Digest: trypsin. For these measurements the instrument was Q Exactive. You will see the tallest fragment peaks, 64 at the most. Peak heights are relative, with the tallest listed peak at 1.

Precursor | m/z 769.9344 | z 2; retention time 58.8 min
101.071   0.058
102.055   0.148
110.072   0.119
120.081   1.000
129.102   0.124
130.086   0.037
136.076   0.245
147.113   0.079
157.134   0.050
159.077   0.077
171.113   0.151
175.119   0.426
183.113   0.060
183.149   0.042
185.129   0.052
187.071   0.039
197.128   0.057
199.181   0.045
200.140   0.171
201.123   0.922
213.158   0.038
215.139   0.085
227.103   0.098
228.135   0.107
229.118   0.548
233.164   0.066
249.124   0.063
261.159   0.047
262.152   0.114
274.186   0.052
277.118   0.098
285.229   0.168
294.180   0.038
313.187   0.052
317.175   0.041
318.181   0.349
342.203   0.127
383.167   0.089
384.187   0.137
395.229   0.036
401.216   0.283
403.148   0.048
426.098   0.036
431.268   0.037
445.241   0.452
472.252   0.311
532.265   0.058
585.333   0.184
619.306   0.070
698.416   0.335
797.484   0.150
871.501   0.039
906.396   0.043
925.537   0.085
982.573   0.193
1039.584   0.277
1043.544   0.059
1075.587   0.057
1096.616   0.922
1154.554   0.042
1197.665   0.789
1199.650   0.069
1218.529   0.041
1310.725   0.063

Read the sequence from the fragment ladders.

The precursor at m/z 769.9344, charge 2+, has a neutral mass of 1537.854 Da.

y ions read from the C-terminal end; the starting point is water plus a proton (19.018):
y1 175.119: +156.101 = R
y3 401.216: +226.097 = maybe E + P; order not shown
y4 472.252: +71.036 = A
y5 585.333: +113.081 = L/I
y6 698.416: +113.083 = L/I
y7 797.484: +99.068 = V
y ion 925.537: +128.053 = maybe Q, or A + G; order not shown
y ion 982.573: +57.036 = G
y ion 1039.584: +57.011 = G
y ion 1096.616: +57.032 = G
y ion 1197.665: +101.049 = T
Taking the last y ion from MH+ leaves 341.20 = residues not identified by this step

Series: b; read from: N-terminus; start: a proton (1.007):
b2 229.118: +228.111 = maybe D + L/I, or E + V, or M + P; order not shown
b3 342.203: +113.085 = L/I

Combined: <gap 228.111>LTGGG<gap 128.053>VLLA<gap 226.097>R. These steps give only the mass of each gap. L = Leu or Ile.

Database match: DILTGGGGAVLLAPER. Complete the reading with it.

228.111 Da is DI, whose residues add up to 228.111.
128.053 Da is GA, whose residues add up to 128.059.
226.097 Da is PE, whose residues add up to 226.095.
The whole peptide comes to 1537.846 Da, against 1537.854 measured.

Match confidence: very high, 99%
Explained peaks:
201.123 → a2
1096.616 → y12
1197.665 → y13
229.118 → b2
175.119 → y1
698.416 → y6
472.252 → y4
401.216 → y3
1039.584 → y11
982.573 → y10
585.333 → y5
171.113 → int. AV
797.484 → y7
102.055 → imm E
384.187 → y3-NH3
342.203 → b3
228.135 → int. GAV
227.103 → int. PE
925.537 → y9
215.139 → int. LT
159.077 → int. TG
1310.725 → y14
197.128 → int. LT-H2O
185.129 → int. LA
157.134 → int. LA-CO
213.158 → int. VL